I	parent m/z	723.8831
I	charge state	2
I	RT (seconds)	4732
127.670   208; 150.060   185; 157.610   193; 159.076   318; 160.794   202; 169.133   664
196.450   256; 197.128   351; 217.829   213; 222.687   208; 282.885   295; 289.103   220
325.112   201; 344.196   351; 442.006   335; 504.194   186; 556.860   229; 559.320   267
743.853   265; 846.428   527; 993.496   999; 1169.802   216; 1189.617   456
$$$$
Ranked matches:
1. SAVPVFASESLPSR - 0.90
PTMs: none; Calculated mass: 1445.7514 Da; Mass error: +0.1 ppm; Bonds covered: 5 of 13; Order not shown by the fragments: S1-A2, P4-V5, A7-E9, S10-R14
Interpreted peaks:
| m/z | ion |
|---|---|
| 559.32 | y5 |
| 846.43 | y8 |
| 993.50 | y9 |
| 1189.62 | y11 |
| 159.08 | b2 |
| 344.20 | internal PVF |

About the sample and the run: Species: Sparus aurata. Experimental condition: material: skin mucus; treatment: hypoxia. Digestion of the proteins employed trypsin. Mass spectrometer used: Q Exactive.